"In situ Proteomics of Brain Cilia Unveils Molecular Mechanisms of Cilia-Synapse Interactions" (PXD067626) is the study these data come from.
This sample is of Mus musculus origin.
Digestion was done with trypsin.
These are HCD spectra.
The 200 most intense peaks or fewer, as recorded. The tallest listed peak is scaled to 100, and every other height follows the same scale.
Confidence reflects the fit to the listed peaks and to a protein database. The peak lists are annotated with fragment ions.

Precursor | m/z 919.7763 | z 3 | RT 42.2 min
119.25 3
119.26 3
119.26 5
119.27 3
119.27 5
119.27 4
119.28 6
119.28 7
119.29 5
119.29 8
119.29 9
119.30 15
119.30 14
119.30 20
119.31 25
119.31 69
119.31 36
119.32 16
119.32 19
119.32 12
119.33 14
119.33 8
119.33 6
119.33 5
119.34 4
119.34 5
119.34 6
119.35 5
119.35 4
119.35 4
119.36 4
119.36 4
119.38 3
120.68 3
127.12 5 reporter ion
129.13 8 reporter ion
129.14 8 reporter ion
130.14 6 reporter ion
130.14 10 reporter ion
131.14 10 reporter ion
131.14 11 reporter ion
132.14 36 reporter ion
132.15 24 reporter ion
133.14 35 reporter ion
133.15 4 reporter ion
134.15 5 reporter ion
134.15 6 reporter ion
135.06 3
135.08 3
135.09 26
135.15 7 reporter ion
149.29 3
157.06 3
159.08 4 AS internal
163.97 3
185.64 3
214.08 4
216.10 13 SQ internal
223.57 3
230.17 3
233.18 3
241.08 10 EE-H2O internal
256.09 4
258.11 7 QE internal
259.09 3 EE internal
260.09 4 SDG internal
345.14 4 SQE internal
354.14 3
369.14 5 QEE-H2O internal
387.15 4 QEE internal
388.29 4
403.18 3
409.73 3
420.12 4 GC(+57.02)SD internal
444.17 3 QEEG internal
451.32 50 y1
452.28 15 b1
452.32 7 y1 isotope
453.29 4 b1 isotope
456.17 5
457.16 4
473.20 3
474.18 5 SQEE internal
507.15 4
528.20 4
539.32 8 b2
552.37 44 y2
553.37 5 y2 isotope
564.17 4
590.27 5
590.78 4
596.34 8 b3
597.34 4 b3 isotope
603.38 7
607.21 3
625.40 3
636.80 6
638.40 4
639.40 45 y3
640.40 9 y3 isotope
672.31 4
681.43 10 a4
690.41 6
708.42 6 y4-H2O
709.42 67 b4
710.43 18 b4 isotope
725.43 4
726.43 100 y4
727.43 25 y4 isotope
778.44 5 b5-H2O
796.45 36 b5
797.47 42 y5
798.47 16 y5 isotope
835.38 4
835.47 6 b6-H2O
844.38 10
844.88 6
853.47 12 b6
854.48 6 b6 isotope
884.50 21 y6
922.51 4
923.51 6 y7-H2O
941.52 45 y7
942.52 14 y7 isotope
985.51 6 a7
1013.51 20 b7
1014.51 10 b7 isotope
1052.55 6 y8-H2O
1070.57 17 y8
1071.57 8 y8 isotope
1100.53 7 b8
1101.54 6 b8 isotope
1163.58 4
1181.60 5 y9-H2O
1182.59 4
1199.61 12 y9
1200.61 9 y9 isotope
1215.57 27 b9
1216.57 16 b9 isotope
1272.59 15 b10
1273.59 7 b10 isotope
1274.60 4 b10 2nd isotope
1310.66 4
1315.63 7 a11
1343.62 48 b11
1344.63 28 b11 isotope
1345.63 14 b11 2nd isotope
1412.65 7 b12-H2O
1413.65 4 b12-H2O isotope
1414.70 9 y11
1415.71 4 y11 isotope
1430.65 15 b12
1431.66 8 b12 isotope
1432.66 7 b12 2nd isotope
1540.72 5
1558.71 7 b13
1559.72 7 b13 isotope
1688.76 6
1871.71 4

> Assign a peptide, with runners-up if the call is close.
(+304.21)-FSGISGC(+57.02)SDGASQEEGSASSTK(+304.21) (confidence 99%)

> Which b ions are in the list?
b1, b2, b3, b4, b5, b6, b7, b8, b9, b10, b11, b12 and b13.